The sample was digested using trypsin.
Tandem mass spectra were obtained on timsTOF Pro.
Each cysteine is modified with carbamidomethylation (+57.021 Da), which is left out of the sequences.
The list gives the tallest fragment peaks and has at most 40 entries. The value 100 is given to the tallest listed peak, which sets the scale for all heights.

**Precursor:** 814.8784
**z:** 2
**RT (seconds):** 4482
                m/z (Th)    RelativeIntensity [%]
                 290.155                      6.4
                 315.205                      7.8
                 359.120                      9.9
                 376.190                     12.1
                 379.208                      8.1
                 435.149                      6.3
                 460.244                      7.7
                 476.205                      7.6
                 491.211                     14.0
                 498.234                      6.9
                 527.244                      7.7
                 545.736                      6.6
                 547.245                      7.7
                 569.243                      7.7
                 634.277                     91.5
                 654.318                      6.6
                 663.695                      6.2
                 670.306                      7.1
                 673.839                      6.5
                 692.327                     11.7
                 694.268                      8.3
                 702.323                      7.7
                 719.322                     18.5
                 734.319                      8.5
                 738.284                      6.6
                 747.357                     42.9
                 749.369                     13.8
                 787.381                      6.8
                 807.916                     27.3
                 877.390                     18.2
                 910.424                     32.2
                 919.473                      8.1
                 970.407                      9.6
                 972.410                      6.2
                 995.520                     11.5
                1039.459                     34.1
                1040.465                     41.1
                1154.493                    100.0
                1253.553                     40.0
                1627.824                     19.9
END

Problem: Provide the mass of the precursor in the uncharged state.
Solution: Evaluating 2 × (m/z − 1.00728) gives 1627.742 Da.

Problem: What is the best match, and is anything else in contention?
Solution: DLFVDEYIGTGEDR
Conf.: 0.99

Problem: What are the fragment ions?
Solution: {"b3": 376.190, "y4": 476.205, "int FVDE": 491.211, "y10-NH3^2+": 569.243, "y6": 634.277, "b6": 719.322, "y7": 747.357, "y8": 910.424, "y9": 1039.459, "y9 isotope": 1040.465, "y10": 1154.493, "y11": 1253.553}

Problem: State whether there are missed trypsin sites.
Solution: There are none.

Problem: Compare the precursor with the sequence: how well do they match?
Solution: m/z calculated: 814.8756. Resulting error: +3.5 ppm.

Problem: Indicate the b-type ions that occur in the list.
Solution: b3 and b6.